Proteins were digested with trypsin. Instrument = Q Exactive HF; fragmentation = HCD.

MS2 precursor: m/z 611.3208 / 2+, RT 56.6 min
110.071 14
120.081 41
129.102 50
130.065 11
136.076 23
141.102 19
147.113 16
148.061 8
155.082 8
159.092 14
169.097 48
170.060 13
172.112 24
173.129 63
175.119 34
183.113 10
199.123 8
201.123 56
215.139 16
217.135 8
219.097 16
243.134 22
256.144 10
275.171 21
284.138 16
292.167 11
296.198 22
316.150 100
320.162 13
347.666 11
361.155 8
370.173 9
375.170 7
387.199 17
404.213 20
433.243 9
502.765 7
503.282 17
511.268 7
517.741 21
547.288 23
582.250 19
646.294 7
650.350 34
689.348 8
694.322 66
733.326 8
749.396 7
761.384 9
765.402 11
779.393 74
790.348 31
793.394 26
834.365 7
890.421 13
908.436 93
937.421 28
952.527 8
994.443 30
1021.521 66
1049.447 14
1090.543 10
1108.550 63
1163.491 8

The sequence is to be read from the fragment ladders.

The uncharged mass of the precursor at m/z 611.3208 (2+) is 1220.627 Da.

y ladder, read from the C-terminal end, beginning with water plus a proton (19.018):
y1 147.113: +128.095 = K
y ion 275.171: +128.058 = a gap that may be Q, or A + G (this step gives no order)
y ion 404.213: +129.042 = E
y ion 503.282: +99.069 = V
y ion 650.350: +147.068 = F
y ion 779.393: +129.043 = E
y ion 908.436: +129.043 = E
y ion 1021.521: +113.085 = L/I
y ion 1108.550: +87.029 = S
The whole peptide (MH+) lies 113.08 above the last y ion, matching L/I

Sequence with mass gaps: LSLEEFVE<128.058>K. Leu and Ile weigh the same, so both are written L.

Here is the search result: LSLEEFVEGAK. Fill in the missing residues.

GA accounts for the 128.058 gap (calc. 128.059).
The whole peptide comes to 1220.629 Da, against 1220.627 measured.

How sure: very strong
Peaks accounted for: 120.08 (imm. F), 129.10 (y1-H2O+), 147.11 (y1+), 173.13 (a2+), 183.11 (b2-H2O+), 201.12 (b2+), 215.14 (int LE-CO), 243.13 (int LE), 275.17 (y3+), 296.20 (b3-H2O+), 404.21 (y4+), 503.28 (y5+), 511.27 (y9++), 650.35 (y6+), 761.38 (y7-H2O+), 779.39 (y7+), 890.42 (y8-H2O+), 908.44 (y8+), 1021.52 (y9+), 1090.54 (y10-H2O+), 1108.55 (y10+)